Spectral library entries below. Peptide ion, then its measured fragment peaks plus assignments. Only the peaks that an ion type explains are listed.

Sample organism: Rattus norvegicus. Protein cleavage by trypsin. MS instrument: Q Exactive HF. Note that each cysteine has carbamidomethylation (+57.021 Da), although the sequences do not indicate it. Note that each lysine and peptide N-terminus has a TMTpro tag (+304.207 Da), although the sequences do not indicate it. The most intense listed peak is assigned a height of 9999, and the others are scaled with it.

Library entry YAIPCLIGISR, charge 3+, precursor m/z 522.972
539.315 = 9999 "b2"; 652.399 = 5667 "b3"; 468.278 = 3859 "b1";
545.340 = 3158 "y5"; 432.255 = 2998 "y4"; 175.119 = 1977 "y1";
658.424 = 1247 "y6"; 305.214 = 1099 "intact tag"; 624.405 = 1051 "a3";
440.283 = 996 "a1"; 371.172 = 835 "internal IPC"; 818.457 = 664 "y7";
511.318 = 663 "a2"; 915.508 = 608 "y8"; 158.092 = 556 "y1-NH3"
Assignment confidence: 0.99